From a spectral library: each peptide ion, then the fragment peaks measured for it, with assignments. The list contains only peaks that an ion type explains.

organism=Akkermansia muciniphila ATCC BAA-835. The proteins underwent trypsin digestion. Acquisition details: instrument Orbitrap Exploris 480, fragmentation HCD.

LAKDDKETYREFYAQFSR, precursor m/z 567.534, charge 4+
101.071	23	imm Q
120.081	28	imm F
136.076	63	imm Y
157.134	39	a2
175.119	23	y1
185.128	18	b2
200.139	15	AK internal
244.129	8	KD internal
245.125	10	y2-NH3
260.137	10	y4-H2O²⁺
262.151	30	y2
359.156	8	KDD internal
400.711	9	b7²⁺
409.220	100	y3
428.251	26	b4
487.251	11	KDDK internal
499.586	9	b12³⁺
519.267	8	y4-H2O
520.252	28	y4-NH3
537.278	78	y4
543.277	15	b5
563.279	12	prec-NH3⁴⁺
563.528	10	prec-NH3⁴⁺+i
591.291	11	y5-NH3
608.314	62	y5
613.960	11	y14³⁺
671.370	8	b6
675.332	12	b11²⁺
683.833	21	y10²⁺
684.331	22	y10²⁺+i
695.001	63	y16³⁺
718.681	77	y17³⁺
725.841	14	y11-NH3²⁺
734.355	73	y11²⁺
748.874	46	b12²⁺
771.375	13	y6
789.875	10	y12-H2O²⁺
790.371	17	y12-H2O²⁺+i
798.876	74	y12²⁺
830.405	37	b13²⁺
862.925	18	y13²⁺
865.926	35	b14²⁺
920.438	22	y14²⁺
969.440	12	y15-NH3²⁺
977.952	55	y15²⁺
Est. probability: 99%

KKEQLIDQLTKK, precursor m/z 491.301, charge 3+
101.071	5	imm Q
101.107	4	a1
129.102	66	b2²⁺
130.086	11	y1-NH3
147.113	18	y1
230.150	16	TK internal
244.093	12	DQ internal
257.198	7	b2
258.109	6	EQ internal
275.208	14	y2
300.197	42	y5-H2O²⁺
305.681	16	b5-NH3²⁺
309.202	4	y5²⁺
314.194	9	b5²⁺
357.178	8	IDQ internal
362.225	4	b6-NH3²⁺
366.717	13	y6²⁺
370.737	5	b6²⁺
376.256	27	y3
423.260	6	y7²⁺
428.252	10	b7²⁺
458.226	8	DQLT internal
485.625	25	prec-NH3³⁺
489.342	22	y4
497.274	7	b4-NH3
499.286	4	KEQL internal
514.298	9	b4
534.824	4	y9-H2O²⁺
599.391	10	y5-H2O
599.842	4	y10-NH3²⁺
600.376	20	y5-NH3
608.349	7	y10²⁺
609.370	6	b5-H2O
610.357	24	b5-NH3
617.399	22	y5
627.383	42	b5
663.398	4	b11²⁺
663.891	6	y11-NH3²⁺
672.398	26	y11²⁺
714.413	9	y6-H2O
715.402	11	y6-NH3
732.425	100	y6
740.470	7	b6
838.470	4	b7-NH3
845.510	22	y7
855.491	10	b7
958.594	5	y8
983.550	4	b8
Est. probability: 99%

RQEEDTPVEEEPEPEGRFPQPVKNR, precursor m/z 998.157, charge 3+
157.108	5	y1-H2O
175.119	9	y1
414.208	5	b3
543.246	6	b4
599.843	27	y10²⁺
658.278	47	b5
712.891	48	y12²⁺
825.940	52	y14²⁺
890.452	23	y15²⁺
954.992	14	y16²⁺
985.566	6	y8
992.159	16	prec-H2O³⁺
992.479	100	prec-NH3³⁺
1004.450	4	b17²⁺
1084.498	8	b9
1117.558	7	y19²⁺
1168.083	38	y20²⁺
1213.528	13	b10
1342.573	21	b11
1418.659	6	y24²⁺
1568.668	7	b13
Est. probability: 99%